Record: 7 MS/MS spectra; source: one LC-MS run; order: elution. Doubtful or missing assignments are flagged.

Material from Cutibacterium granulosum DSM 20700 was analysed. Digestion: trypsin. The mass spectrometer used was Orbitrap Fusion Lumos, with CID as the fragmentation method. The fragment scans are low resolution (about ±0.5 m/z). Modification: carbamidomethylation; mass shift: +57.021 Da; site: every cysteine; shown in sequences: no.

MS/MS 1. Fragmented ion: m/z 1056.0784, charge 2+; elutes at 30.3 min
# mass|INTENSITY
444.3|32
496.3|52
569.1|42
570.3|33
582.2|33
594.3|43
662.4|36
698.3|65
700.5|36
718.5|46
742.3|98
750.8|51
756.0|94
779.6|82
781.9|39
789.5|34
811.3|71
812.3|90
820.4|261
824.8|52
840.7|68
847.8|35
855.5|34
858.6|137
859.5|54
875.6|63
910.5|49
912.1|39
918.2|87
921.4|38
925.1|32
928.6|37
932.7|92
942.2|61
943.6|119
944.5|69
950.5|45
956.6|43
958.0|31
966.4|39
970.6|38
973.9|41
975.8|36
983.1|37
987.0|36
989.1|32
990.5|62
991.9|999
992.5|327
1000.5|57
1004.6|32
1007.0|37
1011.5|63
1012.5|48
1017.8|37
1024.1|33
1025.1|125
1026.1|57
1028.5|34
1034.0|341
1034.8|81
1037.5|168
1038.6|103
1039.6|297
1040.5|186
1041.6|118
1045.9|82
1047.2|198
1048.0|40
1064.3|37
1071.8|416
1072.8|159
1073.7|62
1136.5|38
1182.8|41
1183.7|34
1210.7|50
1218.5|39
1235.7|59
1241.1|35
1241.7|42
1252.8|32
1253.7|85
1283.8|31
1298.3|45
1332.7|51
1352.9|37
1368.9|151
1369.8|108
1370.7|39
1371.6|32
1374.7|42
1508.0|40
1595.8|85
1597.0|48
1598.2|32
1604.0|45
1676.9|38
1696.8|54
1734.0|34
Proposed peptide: TAVAEGGRPAEGRPVLMGITK isolated at M+1 (0.85)
Share of listed intensity explained: 27%; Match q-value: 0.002
Labelled peaks:
- y10, 1071.8
- b11, 1039.6
- y16^2, 820.4
- b11 iso1, 1040.5
- y10 iso1, 1072.8
- y13, 1368.9
- y8, 858.6
- y13 iso1, 1369.8
- b8, 742.3
- y8-H2O, 840.7
- b13-NH3, 1235.7
- y8 iso1, 859.5
- b14-NH3, 1332.7
- b10, 910.5
- y11-H2O, 1182.8
- y14-NH3, 1508.0
- b13, 1252.8
- a5, 444.3

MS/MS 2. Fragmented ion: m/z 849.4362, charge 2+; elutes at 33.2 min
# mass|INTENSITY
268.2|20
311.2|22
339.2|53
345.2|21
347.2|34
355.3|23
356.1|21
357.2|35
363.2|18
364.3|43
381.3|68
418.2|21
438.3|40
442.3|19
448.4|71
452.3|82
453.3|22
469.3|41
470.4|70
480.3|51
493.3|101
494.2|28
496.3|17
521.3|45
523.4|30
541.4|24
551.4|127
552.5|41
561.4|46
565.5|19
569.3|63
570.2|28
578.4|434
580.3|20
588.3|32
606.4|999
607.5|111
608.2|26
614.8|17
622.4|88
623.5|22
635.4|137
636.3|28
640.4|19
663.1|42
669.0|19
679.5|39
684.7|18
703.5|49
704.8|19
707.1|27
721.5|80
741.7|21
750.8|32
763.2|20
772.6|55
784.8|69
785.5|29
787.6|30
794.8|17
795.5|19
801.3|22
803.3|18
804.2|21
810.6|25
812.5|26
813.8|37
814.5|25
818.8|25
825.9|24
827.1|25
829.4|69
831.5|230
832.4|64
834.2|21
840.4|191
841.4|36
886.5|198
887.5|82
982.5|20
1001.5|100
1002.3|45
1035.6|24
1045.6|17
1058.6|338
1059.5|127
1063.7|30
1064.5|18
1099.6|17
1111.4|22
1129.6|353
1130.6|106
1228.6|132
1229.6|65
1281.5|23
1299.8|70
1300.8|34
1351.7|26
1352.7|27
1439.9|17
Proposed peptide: ATILAVAGN(+0.98)GGHGCASIK (0.99)
Error: +0.7 ppm; Share of listed intensity explained: 50%; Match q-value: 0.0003
Labelled peaks:
- y5, 578.4
- y12, 1129.6
- y11, 1058.6
- y9, 886.5
- prec-H2O^2, 840.4
- y6, 635.4
- y13, 1228.6
- b6-H2O, 551.4
- y11 iso1, 1059.5
- y12 iso1, 1130.6
- y10, 1001.5
- b7-H2O, 622.4
- b5-H2O, 452.3
- y9 iso1, 887.5
- b5, 470.4
- y14, 1299.8
- y8, 829.4
- b4-H2O, 381.3
- y13 iso1, 1229.6
- y7, 772.6
- y5-NH3, 561.4
- y10 iso1, 1002.3
- b6-H2O iso1, 552.5
- b8-H2O, 679.5
- y14 iso1, 1300.8
- b12, 1063.7
- y6 iso1, 636.3
- b9, 812.5
- b15, 1351.7
- a6, 541.4
- b5-H2O iso1, 453.3
- b3-H2O, 268.2
- b9-NH3, 795.5
- b12 iso1, 1064.5

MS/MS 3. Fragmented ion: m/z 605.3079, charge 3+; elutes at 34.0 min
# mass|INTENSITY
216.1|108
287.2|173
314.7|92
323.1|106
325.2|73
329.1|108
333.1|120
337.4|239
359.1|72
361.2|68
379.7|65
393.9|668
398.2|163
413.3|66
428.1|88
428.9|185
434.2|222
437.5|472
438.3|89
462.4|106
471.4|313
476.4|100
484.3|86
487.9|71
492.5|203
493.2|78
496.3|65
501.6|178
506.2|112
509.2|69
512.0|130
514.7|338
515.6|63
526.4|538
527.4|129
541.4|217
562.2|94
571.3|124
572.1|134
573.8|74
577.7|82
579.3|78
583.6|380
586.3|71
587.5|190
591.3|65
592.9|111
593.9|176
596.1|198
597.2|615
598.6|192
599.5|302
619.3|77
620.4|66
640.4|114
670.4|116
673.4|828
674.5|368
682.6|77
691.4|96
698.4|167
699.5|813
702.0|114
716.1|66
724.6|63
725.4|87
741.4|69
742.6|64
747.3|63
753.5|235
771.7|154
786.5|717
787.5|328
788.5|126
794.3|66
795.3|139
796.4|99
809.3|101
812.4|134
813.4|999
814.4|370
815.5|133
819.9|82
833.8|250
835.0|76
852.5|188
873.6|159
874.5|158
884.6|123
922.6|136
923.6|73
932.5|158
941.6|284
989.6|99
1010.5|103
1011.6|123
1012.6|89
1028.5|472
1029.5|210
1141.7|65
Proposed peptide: RIQQFLSQN(+0.98)TYTGEK (0.70) / RIQQFLSQ(+0.98)NTYTGEK (0.25)
The doubt is over which residue is modified.
Labelled peaks for the leading candidate:
- y7, 813.4
- b5, 673.4
- b6, 786.5
- b6^2, 393.9
- y5, 597.2
- b4, 526.4
- b7^2, 437.5
- y9, 1028.5
- y7 iso1, 814.4
- b5 iso1, 674.5
- y9^2, 514.7
- b6 iso1, 787.5
- y8^2, 471.4
- prec-H2O^3, 599.5
- y8, 941.6
- b5^2, 337.4
- y4, 434.2
- y9 iso1, 1029.5
- b8-H2O^2, 492.5
- b8^2, 501.6
- y6, 698.4
- b3 or y7-H2O^2, 398.2
- b7, 873.6
- b4 iso1, 527.4
- y10^2, 571.3
- y3, 333.1
- y5-H2O, 579.3
- b12^2, 741.4
- y10, 1141.7

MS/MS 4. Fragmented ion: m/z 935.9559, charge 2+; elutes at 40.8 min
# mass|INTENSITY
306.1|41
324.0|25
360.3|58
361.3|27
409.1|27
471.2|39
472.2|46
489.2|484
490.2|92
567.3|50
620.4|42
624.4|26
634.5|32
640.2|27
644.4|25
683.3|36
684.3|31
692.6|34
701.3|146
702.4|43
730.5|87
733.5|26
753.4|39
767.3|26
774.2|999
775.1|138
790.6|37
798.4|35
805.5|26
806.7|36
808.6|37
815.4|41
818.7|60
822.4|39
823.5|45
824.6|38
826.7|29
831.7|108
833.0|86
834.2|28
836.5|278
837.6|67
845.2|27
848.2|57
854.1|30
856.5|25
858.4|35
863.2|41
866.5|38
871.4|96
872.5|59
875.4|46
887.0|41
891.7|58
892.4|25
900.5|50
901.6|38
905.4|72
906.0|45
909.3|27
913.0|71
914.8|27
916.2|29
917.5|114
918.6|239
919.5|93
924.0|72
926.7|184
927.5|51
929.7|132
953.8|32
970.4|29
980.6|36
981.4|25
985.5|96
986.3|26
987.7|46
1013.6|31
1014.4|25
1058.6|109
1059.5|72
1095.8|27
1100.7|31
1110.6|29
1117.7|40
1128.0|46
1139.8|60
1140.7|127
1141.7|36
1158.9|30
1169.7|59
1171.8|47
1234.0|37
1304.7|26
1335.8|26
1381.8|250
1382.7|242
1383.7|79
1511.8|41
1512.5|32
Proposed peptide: HADGSVWLFRPDENAR isolated at M+1 (0.99)
Share of listed intensity explained: 43%; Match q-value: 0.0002
Labelled peaks:
- y13^2, 774.2
- y4, 489.2
- b12, 1381.8
- b12 iso1, 1382.7
- prec-H2O^2, 926.7
- y6, 701.3
- y14^2, 831.7
- a9, 985.5
- y4 iso1, 490.2
- b10, 1169.7
- y3, 360.3
- b6, 567.3
- y4-NH3, 472.2
- y6 iso1, 702.4
- b3-H2O, 306.1
- y9, 1117.7
- b7, 753.4
- y4-H2O, 471.2
- b8, 866.5
- y6-H2O, 683.3
- b9, 1013.6
- b3, 324.0

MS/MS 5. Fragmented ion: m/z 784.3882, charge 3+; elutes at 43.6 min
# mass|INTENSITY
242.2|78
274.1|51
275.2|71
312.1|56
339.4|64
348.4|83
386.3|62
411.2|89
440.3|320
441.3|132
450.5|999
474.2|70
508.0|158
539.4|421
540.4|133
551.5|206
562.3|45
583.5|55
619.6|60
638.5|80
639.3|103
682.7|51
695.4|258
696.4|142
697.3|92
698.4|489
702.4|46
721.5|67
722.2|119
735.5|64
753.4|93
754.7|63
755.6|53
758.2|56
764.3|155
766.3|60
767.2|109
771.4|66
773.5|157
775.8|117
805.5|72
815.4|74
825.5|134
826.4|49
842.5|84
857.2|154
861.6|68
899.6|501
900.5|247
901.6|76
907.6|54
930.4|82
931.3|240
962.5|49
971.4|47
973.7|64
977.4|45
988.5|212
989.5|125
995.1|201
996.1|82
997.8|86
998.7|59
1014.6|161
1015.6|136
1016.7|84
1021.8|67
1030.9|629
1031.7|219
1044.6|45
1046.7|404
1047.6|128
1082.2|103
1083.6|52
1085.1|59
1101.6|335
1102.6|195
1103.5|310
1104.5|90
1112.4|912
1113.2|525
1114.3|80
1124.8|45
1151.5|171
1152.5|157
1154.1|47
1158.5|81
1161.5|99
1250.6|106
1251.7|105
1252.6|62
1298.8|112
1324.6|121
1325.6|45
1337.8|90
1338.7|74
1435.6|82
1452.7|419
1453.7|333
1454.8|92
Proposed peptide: KYAEFGEYYVSN(+0.98)GFGVVHRK (0.98)
Error: +1.9 ppm; Share of listed intensity explained: 58%; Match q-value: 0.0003
Labelled peaks:
- y8^2, 450.5
- y19^2, 1112.4
- y18^2, 1030.9
- y8, 899.6
- y4, 539.4
- b12, 1452.7
- y10, 1101.6
- b12 iso1, 1453.7
- y3, 440.3
- y6, 695.4
- y8 iso1, 900.5
- b8, 988.5
- y10^2, 551.5
- y17^2, 995.1
- y10 iso1, 1102.6
- b9, 1151.5
- y9, 1014.6
- y9^2, 508.0
- b9 iso1, 1152.5
- y13^2, 764.3
- y15^2, 857.2
- b7, 825.5
- y4 iso1, 540.4
- y3 iso1, 441.3
- b8 iso1, 989.5
- b10, 1250.6
- b10 iso1, 1251.7
- b5, 639.3
- b11, 1337.8
- y7, 842.5
- y6^2, 348.4
- y5, 638.5
- b11 iso1, 1338.7
- b2-NH3, 275.2
- b4-H2O, 474.2
- y10-H2O, 1083.6
- b2-H2O, 274.1
- y12^2, 682.7
- b7 iso1, 826.4
- b8-NH3, 971.4

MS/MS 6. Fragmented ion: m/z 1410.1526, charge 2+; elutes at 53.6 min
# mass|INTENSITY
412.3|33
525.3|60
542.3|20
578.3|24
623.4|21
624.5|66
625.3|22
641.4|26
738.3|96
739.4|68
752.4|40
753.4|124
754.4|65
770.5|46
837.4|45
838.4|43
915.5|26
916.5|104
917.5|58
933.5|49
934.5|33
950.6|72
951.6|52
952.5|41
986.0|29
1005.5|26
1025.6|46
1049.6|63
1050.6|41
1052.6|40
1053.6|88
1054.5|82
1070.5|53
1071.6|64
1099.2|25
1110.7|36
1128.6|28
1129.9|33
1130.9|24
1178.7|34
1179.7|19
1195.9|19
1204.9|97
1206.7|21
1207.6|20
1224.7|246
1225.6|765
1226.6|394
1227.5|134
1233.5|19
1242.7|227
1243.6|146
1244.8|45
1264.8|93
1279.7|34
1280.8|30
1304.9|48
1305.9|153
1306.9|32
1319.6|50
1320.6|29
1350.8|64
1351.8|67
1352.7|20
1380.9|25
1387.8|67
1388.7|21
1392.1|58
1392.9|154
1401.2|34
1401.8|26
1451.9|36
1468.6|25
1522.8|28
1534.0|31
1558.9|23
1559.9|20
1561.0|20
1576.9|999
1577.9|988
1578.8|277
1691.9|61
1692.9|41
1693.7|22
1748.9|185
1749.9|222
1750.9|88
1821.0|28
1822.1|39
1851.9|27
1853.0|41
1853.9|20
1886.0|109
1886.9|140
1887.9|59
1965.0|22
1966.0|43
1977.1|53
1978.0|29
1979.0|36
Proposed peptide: QYHLVEYHGDPEATEVLVCMGSGAR isolated at M+1 (0.99)
Share of listed intensity explained: 71%; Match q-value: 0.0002
Labelled peaks:
- y15, 1576.9
- y15 iso1, 1577.9
- b10-NH3, 1225.6
- b10-NH3 iso1, 1226.6
- b10-H2O, 1224.7
- b10, 1242.7
- y17 iso1, 1749.9
- y17, 1748.9
- b10 iso1, 1243.6
- y18 iso1, 1886.9
- b6-NH3, 753.4
- y18, 1886.0
- b7-NH3, 916.5
- y7, 738.3
- b8-NH3, 1053.6
- y9, 950.6
- y13 iso1, 1351.8
- b5-NH3, 624.5
- b6-NH3 iso1, 754.4
- y13, 1350.8
- y10, 1049.6
- y16, 1691.9
- b4-NH3, 525.3
- b7-NH3 iso1, 917.5
- b8, 1070.5
- y9 iso1, 951.6
- b6, 770.5
- y8, 837.4
- y16 iso1, 1692.9
- y10 iso1, 1050.6
- b6-H2O, 752.4
- b8-H2O, 1052.6
- b9-NH3, 1110.7
- y12, 1279.7
- y11, 1178.7
- b3-NH3, 412.3
- y12 iso1, 1280.8
- b13-NH3, 1522.8
- b16-NH3, 1851.9
- b5, 641.4
- b7-H2O, 915.5
- b12, 1468.6
- y6, 578.3
- y15-H2O, 1558.9
- b5-NH3 iso1, 625.3
- b17-NH3, 1965.0
- b5-H2O, 623.4
- b4, 542.3
- y15-H2O iso1, 1559.9
- y11 iso1, 1179.7

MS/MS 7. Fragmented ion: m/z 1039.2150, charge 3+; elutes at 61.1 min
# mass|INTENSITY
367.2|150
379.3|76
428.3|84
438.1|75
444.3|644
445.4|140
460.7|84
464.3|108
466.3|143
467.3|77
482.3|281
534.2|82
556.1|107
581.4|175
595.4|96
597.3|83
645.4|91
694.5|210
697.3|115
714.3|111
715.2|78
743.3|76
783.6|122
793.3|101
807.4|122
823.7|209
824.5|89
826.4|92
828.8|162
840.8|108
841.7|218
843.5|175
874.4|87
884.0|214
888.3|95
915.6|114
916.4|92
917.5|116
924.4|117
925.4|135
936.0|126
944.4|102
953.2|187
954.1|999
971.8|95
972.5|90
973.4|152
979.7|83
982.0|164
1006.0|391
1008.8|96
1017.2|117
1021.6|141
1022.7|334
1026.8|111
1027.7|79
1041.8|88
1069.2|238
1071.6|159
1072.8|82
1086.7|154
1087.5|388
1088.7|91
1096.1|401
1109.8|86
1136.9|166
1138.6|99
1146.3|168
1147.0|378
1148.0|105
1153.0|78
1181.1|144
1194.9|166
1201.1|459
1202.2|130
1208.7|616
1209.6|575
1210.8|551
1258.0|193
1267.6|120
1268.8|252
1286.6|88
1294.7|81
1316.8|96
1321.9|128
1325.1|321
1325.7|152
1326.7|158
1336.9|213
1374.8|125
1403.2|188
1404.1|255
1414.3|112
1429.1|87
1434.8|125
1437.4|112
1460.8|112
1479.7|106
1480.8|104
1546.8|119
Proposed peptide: VPLGVDLETFHPSMRPQ(+0.98)GLPTPQGDGVIR isolated at M+1 (0.90)
Share of listed intensity explained: 29%
Labelled peaks:
- y4, 444.3
- b11, 1208.7
- y20^2, 1096.1
- y28^3, 1006.0
- b20^2, 1087.5
- y21^2, 1147.0
- y19^2, 1022.7
- y24^2, 1325.1
- b7, 694.5
- b6, 581.4
- b18^2, 982.0
- b10, 1071.6
- b4, 367.2
- b5, 466.3
- y10-H2O, 1021.6
- y4 iso1, 445.4
- y25^2 or b13-H2O, 1374.8
- b27^2, 1414.3
- b15^2, 840.8